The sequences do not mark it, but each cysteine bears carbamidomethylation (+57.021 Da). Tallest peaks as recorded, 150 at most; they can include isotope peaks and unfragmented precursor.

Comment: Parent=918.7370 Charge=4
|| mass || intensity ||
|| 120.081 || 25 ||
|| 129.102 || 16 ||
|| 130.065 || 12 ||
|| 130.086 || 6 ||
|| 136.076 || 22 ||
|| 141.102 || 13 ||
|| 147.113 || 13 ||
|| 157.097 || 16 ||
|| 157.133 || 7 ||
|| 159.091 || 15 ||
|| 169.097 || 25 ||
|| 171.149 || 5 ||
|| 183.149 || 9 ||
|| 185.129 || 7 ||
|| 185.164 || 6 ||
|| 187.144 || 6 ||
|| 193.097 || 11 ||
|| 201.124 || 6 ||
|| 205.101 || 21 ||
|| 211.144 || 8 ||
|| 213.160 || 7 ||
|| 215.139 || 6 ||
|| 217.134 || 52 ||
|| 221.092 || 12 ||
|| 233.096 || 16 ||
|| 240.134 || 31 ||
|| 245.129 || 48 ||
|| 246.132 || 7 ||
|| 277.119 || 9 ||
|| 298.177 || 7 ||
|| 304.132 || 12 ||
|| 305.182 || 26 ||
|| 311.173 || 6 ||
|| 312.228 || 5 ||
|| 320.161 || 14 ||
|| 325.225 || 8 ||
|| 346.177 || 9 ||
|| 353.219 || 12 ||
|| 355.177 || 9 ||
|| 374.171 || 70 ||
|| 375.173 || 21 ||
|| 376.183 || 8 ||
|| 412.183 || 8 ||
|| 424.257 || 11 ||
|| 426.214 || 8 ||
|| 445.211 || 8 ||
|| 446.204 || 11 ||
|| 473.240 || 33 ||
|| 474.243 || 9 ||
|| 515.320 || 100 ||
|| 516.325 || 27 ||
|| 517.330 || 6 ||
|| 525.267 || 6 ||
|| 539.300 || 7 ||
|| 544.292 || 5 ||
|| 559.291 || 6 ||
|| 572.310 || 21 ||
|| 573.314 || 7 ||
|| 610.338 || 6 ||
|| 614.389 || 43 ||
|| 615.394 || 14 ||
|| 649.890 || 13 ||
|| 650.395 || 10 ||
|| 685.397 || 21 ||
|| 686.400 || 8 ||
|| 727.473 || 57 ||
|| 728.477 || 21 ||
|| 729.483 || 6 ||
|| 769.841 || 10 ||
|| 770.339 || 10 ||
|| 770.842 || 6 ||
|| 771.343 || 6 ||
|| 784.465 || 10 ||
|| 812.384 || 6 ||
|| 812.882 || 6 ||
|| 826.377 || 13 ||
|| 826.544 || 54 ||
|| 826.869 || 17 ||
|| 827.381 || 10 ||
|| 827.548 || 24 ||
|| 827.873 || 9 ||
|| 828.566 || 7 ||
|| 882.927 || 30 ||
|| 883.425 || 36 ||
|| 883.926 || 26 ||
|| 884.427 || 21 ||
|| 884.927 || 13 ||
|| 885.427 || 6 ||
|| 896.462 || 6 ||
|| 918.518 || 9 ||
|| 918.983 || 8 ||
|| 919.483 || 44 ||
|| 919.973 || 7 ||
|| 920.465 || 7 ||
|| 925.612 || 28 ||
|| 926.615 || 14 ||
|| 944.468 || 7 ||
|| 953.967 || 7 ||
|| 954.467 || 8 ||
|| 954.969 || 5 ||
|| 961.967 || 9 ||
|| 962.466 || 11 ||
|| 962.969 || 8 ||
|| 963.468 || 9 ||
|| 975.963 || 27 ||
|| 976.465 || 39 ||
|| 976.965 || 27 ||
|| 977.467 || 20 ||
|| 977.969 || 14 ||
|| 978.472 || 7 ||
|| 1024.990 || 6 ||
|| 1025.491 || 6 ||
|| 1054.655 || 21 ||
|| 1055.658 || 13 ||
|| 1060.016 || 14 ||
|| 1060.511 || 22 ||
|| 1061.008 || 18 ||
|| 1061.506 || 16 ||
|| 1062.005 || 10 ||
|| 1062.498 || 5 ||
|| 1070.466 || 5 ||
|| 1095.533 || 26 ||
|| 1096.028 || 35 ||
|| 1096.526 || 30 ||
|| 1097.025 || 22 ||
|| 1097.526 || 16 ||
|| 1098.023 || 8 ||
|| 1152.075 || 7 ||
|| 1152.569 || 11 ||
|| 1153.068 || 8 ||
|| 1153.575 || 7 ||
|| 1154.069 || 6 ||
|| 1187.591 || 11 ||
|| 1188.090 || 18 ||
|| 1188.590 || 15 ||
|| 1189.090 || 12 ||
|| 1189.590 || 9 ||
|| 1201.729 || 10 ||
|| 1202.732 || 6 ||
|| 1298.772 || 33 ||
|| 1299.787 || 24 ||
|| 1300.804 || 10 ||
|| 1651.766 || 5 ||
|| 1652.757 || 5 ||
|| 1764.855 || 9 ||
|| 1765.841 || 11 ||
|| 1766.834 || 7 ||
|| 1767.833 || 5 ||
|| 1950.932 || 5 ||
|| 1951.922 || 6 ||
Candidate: TMAAAIEQFHDEHGIIWPAAIAPFEVVIVPISAK, confident, 99%
Formula: C172H263N41O46S
Calculated monoisotopic mass: 3670.9222 Da
Error: -0.9 ppm
Intensity explained: 77%
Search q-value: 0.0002
Observed mass: 3670.919 Da
Residues whose order the peaks leave open: T1-M2, E7-G14, P18-A19, P30-I31, S32-A33
Assigned peaks:
515.32  y5
374.17  internal PFE
727.47  y7
826.54  y8
217.13  internal PF-28
245.13  internal PF
614.39  y6
976.47  b17(2+) 13C
883.43  b16(2+) 13C
1096.03  b20(2+) 13C
473.24  internal PFEV
1298.77  y12
240.13  internal PAA
1096.53  b20(2+) 13C2
882.93  b16(2+)
925.61  y9
975.96  b17(2+)
516.33  y5 13C
976.97  b17(2+) 13C2
305.18  y3
1095.53  b20(2+)
883.93  b16(2+) 13C2
169.10  internal PA
120.08  immonium F
827.55  y8 13C
1299.79  y12 13C
1060.51  b19(2+) 13C
1097.03  b20(2+) 13C3
728.48  y7 13C
685.40  internal PFEVVI
1054.66  y10
205.10  a2
884.43  b16(2+) 13C3
375.17  internal PFE 13C
572.31  internal PFEVV
977.47  b17(2+) 13C3
1188.09  b22(2+) 13C
1061.01  b19(2+) 13C2
129.10  y1-18
1061.51  b19(2+) 13C3
233.10  b2
1188.59  b22(2+) 13C2
159.09  immonium W
926.62  y9 13C
1060.02  b19(2+)
615.39  y6 13C
147.11  y1
1055.66  y10 13C
141.10  internal PA-28
826.38  b15(2+)
649.89  y12(2+)
1189.09  b22(2+) 13C3
353.22  internal PAAI
304.13  b3
1152.57  b21(2+) 13C
424.26  internal PAAIA
446.20  b5
1187.59  b22(2+)
650.40  y12(2+) 13C
1201.73  y11
769.84  b14(2+)
770.34  b14(2+) 13C
277.12  internal FE
1764.86  b16
355.18  internal WPA
183.15  internal PI-28
474.24  internal PFEV 13C
426.21  internal WPAA
1153.07  b21(2+) 13C2
686.40  internal PFEVVI 13C
211.14  internal PI
445.21  internal APFE
157.13  internal AI-28
1153.58  b21(2+) 13C3
1152.08  b21(2+)
573.31  internal PFEVV 13C
185.13  internal AI
246.13  internal PF 13C
298.18  internal PIS
213.16  internal VI
185.16  internal VI-28
130.09  y1-17
770.84  b14(2+) 13C2
1951.92  b17 13C
517.33  y5 13C2
729.48  y7 13C2
1202.73  y11 13C
559.29  b6
771.34  b14(2+) 13C3
201.12  y2-17
1652.76  b15 13C
1651.77  b15
1950.93  b17
312.23  internal VVI

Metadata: Digest: trypsin. The mass spectrometer used was Q Exactive HF, with HCD as the fragmentation method.